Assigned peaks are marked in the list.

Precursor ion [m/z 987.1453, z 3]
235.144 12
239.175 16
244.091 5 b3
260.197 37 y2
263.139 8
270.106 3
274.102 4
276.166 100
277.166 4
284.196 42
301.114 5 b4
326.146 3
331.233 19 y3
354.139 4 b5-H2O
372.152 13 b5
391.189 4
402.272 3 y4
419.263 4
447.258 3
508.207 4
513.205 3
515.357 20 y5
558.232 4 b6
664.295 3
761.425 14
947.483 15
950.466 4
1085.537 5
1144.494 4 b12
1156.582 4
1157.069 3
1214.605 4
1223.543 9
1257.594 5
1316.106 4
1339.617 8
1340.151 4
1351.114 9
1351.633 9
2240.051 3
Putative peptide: GADGAWGLATEDEGRRPQTTMEDLAALK (confidence 0.90)
Modified residues: none
Chemical formula: C124H199N37O45S
Monoisotopic mass: 2958.4141 Da
Mass error: -0.0 ppm
Intensity explained: 27%
Cleavages seen: 9 of 27
Residues whose order the peaks leave open: G1-D3, G7-D12, E13-D23, L27-K28

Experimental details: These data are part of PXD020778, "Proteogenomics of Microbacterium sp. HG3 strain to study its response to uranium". Sample source (organism): Microbacterium sp. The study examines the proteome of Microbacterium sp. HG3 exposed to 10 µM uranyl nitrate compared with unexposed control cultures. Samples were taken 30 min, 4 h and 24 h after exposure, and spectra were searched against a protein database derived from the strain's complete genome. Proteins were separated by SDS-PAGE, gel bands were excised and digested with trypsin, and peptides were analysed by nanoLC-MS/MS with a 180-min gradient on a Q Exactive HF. Sample conditions: strain: HG3. Digestion was done with trypsin. The data come from Q Exactive HF.